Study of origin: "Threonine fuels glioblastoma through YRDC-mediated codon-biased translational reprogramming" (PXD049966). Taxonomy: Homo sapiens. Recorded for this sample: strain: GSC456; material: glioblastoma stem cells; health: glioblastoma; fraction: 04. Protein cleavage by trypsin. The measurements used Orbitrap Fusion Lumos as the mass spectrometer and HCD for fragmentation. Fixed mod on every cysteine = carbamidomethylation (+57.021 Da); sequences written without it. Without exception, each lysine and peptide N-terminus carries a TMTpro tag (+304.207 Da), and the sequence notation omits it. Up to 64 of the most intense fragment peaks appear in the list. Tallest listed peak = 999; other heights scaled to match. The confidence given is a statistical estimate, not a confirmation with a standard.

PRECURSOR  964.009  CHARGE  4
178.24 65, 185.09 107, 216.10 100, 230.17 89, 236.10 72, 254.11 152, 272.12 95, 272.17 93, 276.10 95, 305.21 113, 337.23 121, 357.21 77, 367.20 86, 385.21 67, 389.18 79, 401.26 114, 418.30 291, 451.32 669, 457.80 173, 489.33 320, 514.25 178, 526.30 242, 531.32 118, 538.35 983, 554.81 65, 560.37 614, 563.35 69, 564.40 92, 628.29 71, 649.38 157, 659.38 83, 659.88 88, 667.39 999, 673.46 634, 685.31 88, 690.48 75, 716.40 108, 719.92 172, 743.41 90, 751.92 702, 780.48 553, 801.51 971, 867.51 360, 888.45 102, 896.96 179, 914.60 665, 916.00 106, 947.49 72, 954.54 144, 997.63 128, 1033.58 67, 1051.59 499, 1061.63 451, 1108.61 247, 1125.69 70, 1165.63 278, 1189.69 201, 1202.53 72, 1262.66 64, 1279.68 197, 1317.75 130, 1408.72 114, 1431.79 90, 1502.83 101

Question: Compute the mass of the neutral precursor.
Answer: 3852.007 Da, where the mass equals 4 times (m/z − 1.00728).

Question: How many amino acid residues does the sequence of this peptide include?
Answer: Its length is 31 residues.

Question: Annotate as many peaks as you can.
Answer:
| m/z | ion |
|---|---|
| 451.32 | y1 |
| 538.35 | y2 |
| 667.39 | y3 |
| 780.48 | y4 |
| 867.51 | y5 |
| 954.54 | y6 |
| 1051.59 | y7 |
| 526.30 | y7++ |
| 1108.61 | y8 |
| 554.81 | y8++ |
| 1165.63 | y9 |
| 1279.68 | y10 |
| 1408.72 | y11 |
| 896.96 | y15++ |
| 947.49 | y16++ |
| 418.30 | b1 |
| 489.33 | b2 |
| 560.37 | b3 |
| 673.46 | b4 |
| 801.51 | b5 |
| 914.60 | b6 |
| 1061.63 | b7 |
| 1189.69 | b8 |
| 1317.75 | b9 |
| 1431.79 | b10 |
| 1502.83 | b11 |
| 649.38 | y3-H2O |
| 1033.58 | y7-H2O |
| 1262.66 | y10-NH3 |
| 888.45 | y15-NH3++ |
| 997.63 | b7-CH4SO |
| 1125.69 | b8-CH4SO |
| 185.09 | int. PS |
| 216.10 | int. SQ |
| 254.11 | int. PSS-H2O |
| 272.12 | int. PSS |
| 276.10 | int. M[Oxidation]Q |
| 385.21 | int. PSSL |
| 389.18 | int. QLM[Oxidation] |
| 514.25 | int. PSSLE |
| 628.29 | int. PSSLEN |
| 305.21 | intact tag |

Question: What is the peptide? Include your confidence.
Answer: LAALQLM[Oxidation]QQNASQLETPSSLENGGPSSLESK
Est. probability: 0.99

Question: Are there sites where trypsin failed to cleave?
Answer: No site was missed.